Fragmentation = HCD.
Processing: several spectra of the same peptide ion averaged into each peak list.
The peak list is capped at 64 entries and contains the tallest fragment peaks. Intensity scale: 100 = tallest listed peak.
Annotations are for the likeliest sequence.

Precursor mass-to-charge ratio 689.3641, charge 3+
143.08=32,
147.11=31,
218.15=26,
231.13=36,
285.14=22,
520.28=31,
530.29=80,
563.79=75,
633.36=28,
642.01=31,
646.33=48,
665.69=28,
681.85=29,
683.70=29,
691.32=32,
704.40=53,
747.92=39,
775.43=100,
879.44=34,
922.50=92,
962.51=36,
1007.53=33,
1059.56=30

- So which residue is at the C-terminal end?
  Residue: lysine (K).

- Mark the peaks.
  b2 = 143.08; y1 = 147.11; y2 = 218.15; internal HF = 285.14; y5 = 520.28; y10++ = 530.29; b11-H2O++ = 563.79; y6 = 633.36; y18+++ = 642.01; b12++ = 646.33; y19+++ = 665.69; b13++ = 681.85; precursor-NH3+++ = 683.70; b7-H2O = 691.32; y7 = 704.40; y14++ = 747.92; y8 = 775.43; b9 = 879.44; y9 = 922.50; y18++ = 962.51; b10 = 1007.53; y10 = 1059.56

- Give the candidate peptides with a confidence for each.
  AAGDEKHVAKHFAALSTNAK
Confidence: secure, 99%
Close rivals: none